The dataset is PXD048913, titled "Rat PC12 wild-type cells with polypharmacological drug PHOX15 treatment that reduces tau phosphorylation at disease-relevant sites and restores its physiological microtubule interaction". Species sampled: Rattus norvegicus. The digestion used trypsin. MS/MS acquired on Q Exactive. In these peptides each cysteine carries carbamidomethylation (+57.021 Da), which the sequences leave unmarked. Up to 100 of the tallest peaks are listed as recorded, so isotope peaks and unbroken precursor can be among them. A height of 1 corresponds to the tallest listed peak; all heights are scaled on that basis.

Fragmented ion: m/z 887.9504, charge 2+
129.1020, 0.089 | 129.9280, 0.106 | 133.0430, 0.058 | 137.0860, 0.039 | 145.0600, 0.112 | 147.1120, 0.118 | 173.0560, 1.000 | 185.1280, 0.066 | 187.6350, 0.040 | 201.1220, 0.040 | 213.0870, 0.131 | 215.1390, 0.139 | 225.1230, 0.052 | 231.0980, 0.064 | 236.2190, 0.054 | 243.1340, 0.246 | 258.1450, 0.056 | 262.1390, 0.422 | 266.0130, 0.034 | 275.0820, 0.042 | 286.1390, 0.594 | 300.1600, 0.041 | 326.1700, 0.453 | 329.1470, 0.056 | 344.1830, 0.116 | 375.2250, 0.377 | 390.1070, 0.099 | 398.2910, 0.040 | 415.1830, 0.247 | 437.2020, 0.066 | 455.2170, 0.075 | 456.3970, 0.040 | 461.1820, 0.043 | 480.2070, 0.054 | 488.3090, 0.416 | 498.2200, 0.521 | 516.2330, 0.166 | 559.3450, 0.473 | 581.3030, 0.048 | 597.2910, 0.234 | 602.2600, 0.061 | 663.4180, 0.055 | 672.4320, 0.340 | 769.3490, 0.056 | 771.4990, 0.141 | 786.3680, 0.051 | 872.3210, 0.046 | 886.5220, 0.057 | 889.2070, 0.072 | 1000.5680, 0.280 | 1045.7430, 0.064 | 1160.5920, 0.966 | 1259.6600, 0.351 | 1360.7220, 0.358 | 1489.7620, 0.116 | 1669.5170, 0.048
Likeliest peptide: (+43.01)-ELETVCNDVLALLDK (90%)
PTMs: carbamylation on the N-terminus
Calculated monoisotopic mass: 1773.8819 Da
Precursor error: +2.5 ppm
Bond coverage: 13 of 14
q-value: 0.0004
Stretches of unproven order: N7-D8
Labelled peaks:
- y(1)-H2O, 129.1020
- immonium C(cam), 133.0430
- a(1), 145.0600
- y(1), 147.1120
- b(1), 173.0560
- int(LA), 185.1280
- int(TV), 201.1220
- int(ET-H2O), 213.0870
- int(LE-CO), 215.1390
- int(LE-H2O), 225.1230
- int(ET), 231.0980
- int(LE), 243.1340
- a(2), 258.1450
- y(2), 262.1390
- int(CN), 275.0820
- b(2), 286.1390
- int(LET-H2O), 326.1700
- int(NDV), 329.1470
- int(LET), 344.1830
- y(3), 375.2250
- int(CND), 390.1070
- b(3), 415.1830
- y(4), 488.3090
- b(4)-H2O, 498.2200
- b(4), 516.2330
- y(5), 559.3450
- b(5)-H2O, 597.2910
- y(6), 672.4320
- y(7), 771.4990
- y(9), 1000.5680
- y(10), 1160.5920
- y(11), 1259.6600
- y(12), 1360.7220
- y(13), 1489.7620